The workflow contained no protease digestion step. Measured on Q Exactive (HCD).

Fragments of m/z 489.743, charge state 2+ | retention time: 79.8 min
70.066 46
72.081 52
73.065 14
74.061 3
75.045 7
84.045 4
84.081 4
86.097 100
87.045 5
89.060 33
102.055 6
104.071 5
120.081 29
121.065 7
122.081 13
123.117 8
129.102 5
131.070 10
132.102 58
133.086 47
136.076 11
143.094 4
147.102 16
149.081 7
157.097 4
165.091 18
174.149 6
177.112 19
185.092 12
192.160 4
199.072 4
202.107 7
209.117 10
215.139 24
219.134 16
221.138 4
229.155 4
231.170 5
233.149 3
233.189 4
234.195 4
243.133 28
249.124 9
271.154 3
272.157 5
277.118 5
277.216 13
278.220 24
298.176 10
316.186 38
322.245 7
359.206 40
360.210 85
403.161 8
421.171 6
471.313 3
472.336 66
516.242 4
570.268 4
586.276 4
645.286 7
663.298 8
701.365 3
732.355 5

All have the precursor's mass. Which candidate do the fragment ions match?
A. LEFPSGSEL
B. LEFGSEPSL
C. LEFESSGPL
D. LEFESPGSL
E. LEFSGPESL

Candidate B. b and y ions that find a matching peak: 2 for A, 5 for B, 3 for C, 3 for D and 3 for E.

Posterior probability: 99%
Marked peaks: 70.066 is imm P, 84.045 is imm E-H2O, 86.097 is imm L/I, 102.055 is imm E, 120.081 is imm F, 132.102 is y1, 215.139 is a2, 219.134 is y2, 243.133 is b2, 298.176 is y3-H2O, 316.186 is y3, 421.171 is internal EFGS, 516.242 is b5-H2O, 645.286 is b6-H2O, 663.298 is b6